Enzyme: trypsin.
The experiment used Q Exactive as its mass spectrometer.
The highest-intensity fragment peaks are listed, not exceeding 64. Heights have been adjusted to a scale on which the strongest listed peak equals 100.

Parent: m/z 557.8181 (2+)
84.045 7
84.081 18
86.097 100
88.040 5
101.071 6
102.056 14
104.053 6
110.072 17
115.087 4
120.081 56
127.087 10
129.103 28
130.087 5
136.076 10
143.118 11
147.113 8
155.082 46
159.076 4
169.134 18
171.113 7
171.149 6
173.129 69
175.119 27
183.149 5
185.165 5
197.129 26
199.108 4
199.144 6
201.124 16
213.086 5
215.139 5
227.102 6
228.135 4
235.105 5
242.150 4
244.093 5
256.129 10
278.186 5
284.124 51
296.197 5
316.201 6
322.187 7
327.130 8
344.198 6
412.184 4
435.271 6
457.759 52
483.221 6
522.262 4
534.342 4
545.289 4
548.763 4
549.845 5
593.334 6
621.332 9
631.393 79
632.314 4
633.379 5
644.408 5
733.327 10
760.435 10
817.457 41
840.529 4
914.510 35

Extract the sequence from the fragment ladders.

With a charge of 2+, the precursor at m/z 557.8181 amounts to 1113.622 Da as a neutral molecule.

In the y series, reading runs from the C-terminus and begins at water plus a proton (19.018):
y1 175.119: +156.101 = R
y2 322.187: +147.068 = F
y3 435.271: +113.084 = L/I
y4 534.342: +99.071 = V
y5 631.393: +97.051 = P
y6 760.435: +129.042 = E
y7 817.457: +57.022 = G
y8 914.510: +97.053 = P
Last y -> MH+ (whole peptide): 200.12 = a gap that may be L/I + S, or T + V (this step gives no order)

Sequence with mass gaps: {200.12}PGEPVLFR. Any L could be I.

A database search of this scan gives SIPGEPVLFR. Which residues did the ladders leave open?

Gap 200.12 -> SI (200.116)
Whole peptide: calculated 1113.618 Da, measured 1113.622.

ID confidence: very high
Peak labels: 84.05: imm(E-H2O); 86.10: imm(L/I); 102.06: imm(E); 120.08: imm(F); 127.09: PG-CO internal; 155.08: PG internal; 169.13: PV-CO internal; 173.13: a2+; 175.12: y1+; 197.13: PV internal; 199.11: EP-CO internal; 201.12: b2+; 227.10: EP internal; 284.12: PGE internal; 316.20: y5++; 322.19: y2+; 435.27: y3+; 457.76: y8++; 534.34: y4+; 593.33: PGEPVL internal; 631.39: y5+; 760.44: y6+; 817.46: y7+; 914.51: y8+